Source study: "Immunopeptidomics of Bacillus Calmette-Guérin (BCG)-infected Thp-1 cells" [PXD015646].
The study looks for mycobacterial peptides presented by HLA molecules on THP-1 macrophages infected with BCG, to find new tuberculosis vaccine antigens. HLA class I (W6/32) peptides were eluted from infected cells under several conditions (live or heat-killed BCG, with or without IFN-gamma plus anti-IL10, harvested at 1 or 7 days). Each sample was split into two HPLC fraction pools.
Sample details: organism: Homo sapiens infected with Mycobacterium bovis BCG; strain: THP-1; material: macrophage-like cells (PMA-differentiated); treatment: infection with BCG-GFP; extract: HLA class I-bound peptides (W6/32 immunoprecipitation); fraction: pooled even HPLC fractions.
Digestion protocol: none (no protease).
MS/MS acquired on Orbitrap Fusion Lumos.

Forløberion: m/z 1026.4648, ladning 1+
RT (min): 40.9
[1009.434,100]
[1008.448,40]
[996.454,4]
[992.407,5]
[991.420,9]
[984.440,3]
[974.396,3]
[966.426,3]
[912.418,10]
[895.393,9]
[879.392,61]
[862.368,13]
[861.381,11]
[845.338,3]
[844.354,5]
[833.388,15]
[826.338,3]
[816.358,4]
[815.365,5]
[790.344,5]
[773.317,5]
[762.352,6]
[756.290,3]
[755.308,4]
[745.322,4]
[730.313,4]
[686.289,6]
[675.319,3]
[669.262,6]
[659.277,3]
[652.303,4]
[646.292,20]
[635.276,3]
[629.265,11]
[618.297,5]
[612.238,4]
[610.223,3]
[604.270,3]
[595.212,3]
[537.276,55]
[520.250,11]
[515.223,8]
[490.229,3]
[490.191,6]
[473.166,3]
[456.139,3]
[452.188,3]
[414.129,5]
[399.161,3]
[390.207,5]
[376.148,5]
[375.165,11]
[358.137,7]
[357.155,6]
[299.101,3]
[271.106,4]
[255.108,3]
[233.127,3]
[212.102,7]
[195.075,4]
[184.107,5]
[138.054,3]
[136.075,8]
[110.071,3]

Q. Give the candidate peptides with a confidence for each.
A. NPYDRGSAF
How sure: 0.99

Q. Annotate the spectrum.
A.
y5	537.276
y6 +D	652.303
y7 +Y	815.365
y8 +P	912.418
b2 +NP	212.102
b3 +Y	375.165
b4 +D	490.191
b5 +R	646.292
b7 +GS	790.344
b8 +A	861.381
y5-NH3	520.250
y6-NH3	635.276
y8-NH3	895.393
b4-NH3	473.166
b5-NH3	629.265
b6-NH3	686.289
b7-NH3	773.317
b8-NH3	844.354
a2	184.107
a5	618.297
a7	762.352
a8	833.388
precursor-H2O	1008.448
precursor-NH3	1009.434
internal PYD	376.148
imm(Y)	136.075

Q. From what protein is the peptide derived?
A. ATP-dependent RNA helicase DDX1 (DDX1, Q92499, Homo sapiens), residues 94 to 102.